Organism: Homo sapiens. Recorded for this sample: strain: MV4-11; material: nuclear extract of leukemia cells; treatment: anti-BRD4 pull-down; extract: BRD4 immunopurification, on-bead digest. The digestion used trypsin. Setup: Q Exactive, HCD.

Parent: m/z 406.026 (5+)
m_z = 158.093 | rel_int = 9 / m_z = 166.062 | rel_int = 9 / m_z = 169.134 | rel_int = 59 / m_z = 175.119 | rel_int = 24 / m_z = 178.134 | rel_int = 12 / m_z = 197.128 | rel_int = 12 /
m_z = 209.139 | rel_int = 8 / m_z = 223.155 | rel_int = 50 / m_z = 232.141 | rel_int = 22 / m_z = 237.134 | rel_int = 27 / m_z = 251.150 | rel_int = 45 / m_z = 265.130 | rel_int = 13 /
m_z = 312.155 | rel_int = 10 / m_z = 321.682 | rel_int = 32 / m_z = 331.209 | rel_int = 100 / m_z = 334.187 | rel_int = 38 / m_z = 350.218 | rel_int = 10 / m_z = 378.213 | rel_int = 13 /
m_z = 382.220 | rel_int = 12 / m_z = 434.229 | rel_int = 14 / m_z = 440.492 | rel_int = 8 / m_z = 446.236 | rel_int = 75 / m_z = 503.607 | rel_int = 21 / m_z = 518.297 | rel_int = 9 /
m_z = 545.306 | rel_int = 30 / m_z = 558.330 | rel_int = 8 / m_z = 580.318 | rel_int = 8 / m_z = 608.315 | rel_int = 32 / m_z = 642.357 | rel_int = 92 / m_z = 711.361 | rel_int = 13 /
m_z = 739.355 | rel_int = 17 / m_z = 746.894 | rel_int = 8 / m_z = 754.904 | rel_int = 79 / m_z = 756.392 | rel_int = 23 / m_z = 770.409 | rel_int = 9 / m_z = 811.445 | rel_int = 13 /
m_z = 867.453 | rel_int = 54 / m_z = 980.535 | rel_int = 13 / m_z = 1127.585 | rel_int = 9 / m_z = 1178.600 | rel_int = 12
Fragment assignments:
175.119	y1
232.141	y2
331.209	y3
446.236	y4
545.306	y5
642.357	y6
321.682	y6++
1127.585	y10
754.904	y13++
503.607	y13+++
811.445	y14++
158.093	y1-NH3
169.134	internal-PV-CO
197.128	internal-PV
209.139	internal-VH-CO
223.155	internal-HL-CO
237.134	internal-VH
251.150	internal-HL
312.155	internal-PVD
334.187	internal-PVH
350.218	internal-VHL
382.220	internal-PQR
608.315	internal-PQRPE
739.355	internal-PQRPEM
Assignment: APVHLPQRPEMKPVDVGR (confidence 0.99)
PTMs: none
Formula: C89H148N28O24S
Calculated monoisotopic mass: 2025.0942 Da
Backbone bonds with an ion: 9 of 17
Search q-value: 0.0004
Organism: Homo sapiens